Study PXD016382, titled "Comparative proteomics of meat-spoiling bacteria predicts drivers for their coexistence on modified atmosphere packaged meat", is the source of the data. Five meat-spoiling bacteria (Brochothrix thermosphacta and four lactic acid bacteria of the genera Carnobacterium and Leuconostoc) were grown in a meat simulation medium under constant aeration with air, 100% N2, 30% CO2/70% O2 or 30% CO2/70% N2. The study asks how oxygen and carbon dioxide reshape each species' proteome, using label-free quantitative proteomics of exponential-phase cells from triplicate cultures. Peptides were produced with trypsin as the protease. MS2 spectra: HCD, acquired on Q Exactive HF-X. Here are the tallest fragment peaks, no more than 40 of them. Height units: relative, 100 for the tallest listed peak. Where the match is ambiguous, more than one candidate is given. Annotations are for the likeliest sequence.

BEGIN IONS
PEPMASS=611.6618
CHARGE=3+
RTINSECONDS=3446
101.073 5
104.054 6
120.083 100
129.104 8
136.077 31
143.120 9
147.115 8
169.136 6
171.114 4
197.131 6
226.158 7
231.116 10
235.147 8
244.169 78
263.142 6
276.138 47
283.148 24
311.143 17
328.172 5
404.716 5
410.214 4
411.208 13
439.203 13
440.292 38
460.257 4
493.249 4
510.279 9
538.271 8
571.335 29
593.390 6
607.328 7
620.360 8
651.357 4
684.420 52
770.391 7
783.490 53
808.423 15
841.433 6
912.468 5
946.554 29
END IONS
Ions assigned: 147.115 (y1); 460.257 (y4); 607.328 (y5); 770.391 (y6); 841.433 (y7); 912.468 (y8); 620.360 (b7); 808.423 (b9); 404.716 (b9^2); 129.104 (y1-H2O); 101.073 (immonium Q); 104.054 (immonium M); 120.083 (immonium F); 136.077 (immonium Y)
Ranking:
* HAIGLGAMGLAAYFAQNK (highly likely, 90%)
Modifications: none
Formula: C83H129N23O22S
Calculated monoisotopic mass: 1831.9403 Da
Matched intensity: 30%
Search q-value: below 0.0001
Residues whose order the peaks leave open: H1-A7, M8-G9, A15-N17
Probably co-isolated: GAFYVLMPVPK (2+), giving 244.169 (y2); 276.138 (b3); 439.203 (b4); 440.292 (y4); 538.271 (b5); 571.335 (y5); 651.357 (b6); 684.420 (y6); 783.490 (y7); 946.554 (y8)